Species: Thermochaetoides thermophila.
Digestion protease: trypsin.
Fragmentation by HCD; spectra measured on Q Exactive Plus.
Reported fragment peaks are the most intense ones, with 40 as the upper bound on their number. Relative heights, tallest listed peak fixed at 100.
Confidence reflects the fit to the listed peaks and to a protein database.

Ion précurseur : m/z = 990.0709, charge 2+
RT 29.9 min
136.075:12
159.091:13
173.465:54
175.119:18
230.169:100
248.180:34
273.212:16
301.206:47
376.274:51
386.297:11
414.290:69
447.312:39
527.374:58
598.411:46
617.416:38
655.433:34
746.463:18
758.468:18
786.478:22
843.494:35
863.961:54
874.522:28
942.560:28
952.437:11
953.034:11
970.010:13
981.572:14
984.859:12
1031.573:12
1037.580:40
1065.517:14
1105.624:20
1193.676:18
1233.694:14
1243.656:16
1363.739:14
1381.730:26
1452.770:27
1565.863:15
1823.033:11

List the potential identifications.
[TMT6plex]-ALLAGMGVYQEGIAK[TMT6plex]
Confidence: secure, 99%

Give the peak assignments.
136.075: imm. Y
230.169: tag ion
273.212: a1
301.206: b1
376.274: y1
386.297: a2
414.290: b2
447.312: y2
527.374: b3
598.411: b4
617.416: y4
655.433: b5
746.463: y5
786.478: b6
843.494: b7
874.522: y6
942.560: b8
1037.580: y7
1105.624: b9
1193.676: y9
1233.694: b10
1381.730: y11
1452.770: y12
1565.863: y13

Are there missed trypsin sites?
Missed cleavages: none.

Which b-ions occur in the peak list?
b1, b2, b3, b4, b5, b6, b7, b8, b9 and b10.

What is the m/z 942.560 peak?
m/z 942.560 is labelled b8, which refers to the first 8 residues (ALLAGMGV), charge 1+.

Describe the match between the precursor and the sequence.
The m/z calculates to 990.0736, so the error is -2.8 ppm.